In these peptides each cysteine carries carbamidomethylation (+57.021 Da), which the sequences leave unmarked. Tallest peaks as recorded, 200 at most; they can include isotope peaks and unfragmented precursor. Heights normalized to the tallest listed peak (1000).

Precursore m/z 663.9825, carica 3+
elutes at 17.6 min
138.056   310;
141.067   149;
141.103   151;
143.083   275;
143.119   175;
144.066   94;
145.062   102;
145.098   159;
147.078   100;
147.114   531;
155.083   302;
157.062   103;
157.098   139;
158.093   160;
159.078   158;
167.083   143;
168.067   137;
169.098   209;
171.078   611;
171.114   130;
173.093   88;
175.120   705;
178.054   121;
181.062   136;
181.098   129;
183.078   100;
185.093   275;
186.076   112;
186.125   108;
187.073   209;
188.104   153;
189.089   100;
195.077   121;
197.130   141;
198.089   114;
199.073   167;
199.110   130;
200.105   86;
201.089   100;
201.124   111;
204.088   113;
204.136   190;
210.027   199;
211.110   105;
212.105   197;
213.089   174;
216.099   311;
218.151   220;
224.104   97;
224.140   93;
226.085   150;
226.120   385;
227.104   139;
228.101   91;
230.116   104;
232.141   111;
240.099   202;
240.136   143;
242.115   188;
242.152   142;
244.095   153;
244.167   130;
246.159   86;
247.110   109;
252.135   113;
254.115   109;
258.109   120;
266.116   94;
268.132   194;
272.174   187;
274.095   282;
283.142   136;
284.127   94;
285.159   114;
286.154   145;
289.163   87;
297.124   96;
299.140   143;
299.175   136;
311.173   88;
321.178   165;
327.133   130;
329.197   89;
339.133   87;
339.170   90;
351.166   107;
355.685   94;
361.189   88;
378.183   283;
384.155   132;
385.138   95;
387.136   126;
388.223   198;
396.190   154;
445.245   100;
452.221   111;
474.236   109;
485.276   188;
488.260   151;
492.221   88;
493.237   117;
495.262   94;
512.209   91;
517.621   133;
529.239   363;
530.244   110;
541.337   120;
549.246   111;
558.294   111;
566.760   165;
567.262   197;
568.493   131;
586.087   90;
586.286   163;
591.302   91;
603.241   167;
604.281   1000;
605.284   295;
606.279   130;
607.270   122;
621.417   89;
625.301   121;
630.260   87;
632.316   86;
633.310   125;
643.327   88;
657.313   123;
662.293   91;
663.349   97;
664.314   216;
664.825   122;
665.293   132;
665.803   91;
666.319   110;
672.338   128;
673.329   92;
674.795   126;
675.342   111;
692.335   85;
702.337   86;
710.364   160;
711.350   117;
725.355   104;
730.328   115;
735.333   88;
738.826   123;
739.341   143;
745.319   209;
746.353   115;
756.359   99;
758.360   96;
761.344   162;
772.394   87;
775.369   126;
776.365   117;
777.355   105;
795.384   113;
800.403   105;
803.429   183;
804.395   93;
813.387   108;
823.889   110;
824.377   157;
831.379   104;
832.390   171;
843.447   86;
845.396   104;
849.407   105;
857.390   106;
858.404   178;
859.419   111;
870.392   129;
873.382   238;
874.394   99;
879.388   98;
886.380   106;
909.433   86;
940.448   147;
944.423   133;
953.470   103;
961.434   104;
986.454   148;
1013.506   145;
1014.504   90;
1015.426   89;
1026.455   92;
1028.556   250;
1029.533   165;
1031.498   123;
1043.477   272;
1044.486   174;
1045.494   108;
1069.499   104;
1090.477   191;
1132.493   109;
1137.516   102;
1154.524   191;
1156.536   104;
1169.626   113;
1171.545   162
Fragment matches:
| m/z | ion |
|---|---|
| 147.11 | y1 +K |
| 218.15 | y2 +A |
| 378.18 | y3 +C |
| 254.12 | y4(2+) +E |
| 604.28 | y5 +P |
| 566.76 | y9(2+) |
| 674.80 | y11(2+) +TD |
| 738.83 | y12(2+) +Q |
| 823.89 | y14(2+) +GL |
| 216.10 | b2 +TN |
| 858.40 | b8 |
| 986.45 | b9 +Q |
| 201.12 | y2-NH3 |
| 879.39 | y15-NH3(2+) |
| 198.09 | b2-H2O |
| 199.07 | b2-NH3 |
| 327.13 | b3-NH3 |
| 384.16 | b4-NH3 |
| 625.30 | b6-NH3 |
| 725.36 | b7-H2O |
| 188.10 | a2 |
| 567.26 | y9(2+) M+1 |
| 605.28 | y5 M+1 |
Suggested sequence: TNQGLQTDQREDPECAK (confidence 99%)
Molecular formula: C78H128N26O33S; Calculated monoisotopic mass: 1988.8858 Da; Precursor error: +20.0 ppm; Share of listed intensity explained: 17%; Taxon: Rattus norvegicus

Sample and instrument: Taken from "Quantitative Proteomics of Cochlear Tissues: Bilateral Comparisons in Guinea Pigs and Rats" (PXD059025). Species in the dataset: Rattus norvegicus and Cavia porcellus. Experimental condition: run type: fraction series; material: cochlea (whole tissue); health: healthy; extract: SDS-PAGE in-gel trypsin digest; fraction: gel slice 4. Digested with trypsin. Acquired on Q Exactive with HCD.